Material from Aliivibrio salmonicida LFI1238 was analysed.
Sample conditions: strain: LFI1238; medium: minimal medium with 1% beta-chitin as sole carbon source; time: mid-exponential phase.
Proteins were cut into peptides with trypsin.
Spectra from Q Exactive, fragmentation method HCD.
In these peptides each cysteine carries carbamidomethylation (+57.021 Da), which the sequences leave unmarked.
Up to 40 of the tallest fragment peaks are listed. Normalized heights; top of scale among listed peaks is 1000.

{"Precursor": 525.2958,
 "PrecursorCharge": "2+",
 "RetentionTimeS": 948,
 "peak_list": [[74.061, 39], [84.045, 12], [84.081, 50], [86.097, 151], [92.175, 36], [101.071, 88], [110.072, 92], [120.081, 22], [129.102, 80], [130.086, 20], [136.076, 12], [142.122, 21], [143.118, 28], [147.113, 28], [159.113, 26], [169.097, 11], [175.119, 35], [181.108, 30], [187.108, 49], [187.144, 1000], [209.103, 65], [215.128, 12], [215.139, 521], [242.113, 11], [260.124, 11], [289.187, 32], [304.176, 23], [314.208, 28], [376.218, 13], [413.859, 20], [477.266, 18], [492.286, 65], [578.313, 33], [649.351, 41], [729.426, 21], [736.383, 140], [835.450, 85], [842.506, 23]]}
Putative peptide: TLVSATTSAAK
ID confidence: high, 99%
Runners-up: none
Molecular formula: C44H80N12O17
Monoisotopic mass: 1048.5764 Da
Precursor mass error: +0.6 ppm
Protein's organism: Aliivibrio salmonicida
Neutral mass: 1048.577 Da
Residues the ladder does not order: T1-L2
Fragment assignments: 147.113 -> y1+, 289.187 -> y3+, 376.218 -> y4+, 477.266 -> y5+, 578.313 -> y6+, 649.351 -> y7+, 736.383 -> y8+, 835.450 -> y9+, 215.139 -> b2+, 314.208 -> b3+, 129.102 -> y1-H2O+, 130.086 -> y1-NH3+, 74.061 -> a1+, 187.144 -> a2+, 159.113 -> internal VS-CO, 169.097 -> internal VS-H2O, 187.108 -> internal VS, 242.113 -> internal SAT-H2O, 260.124 -> internal SAT, 84.081 -> K-NH3 immonium, 86.097 -> L/I immonium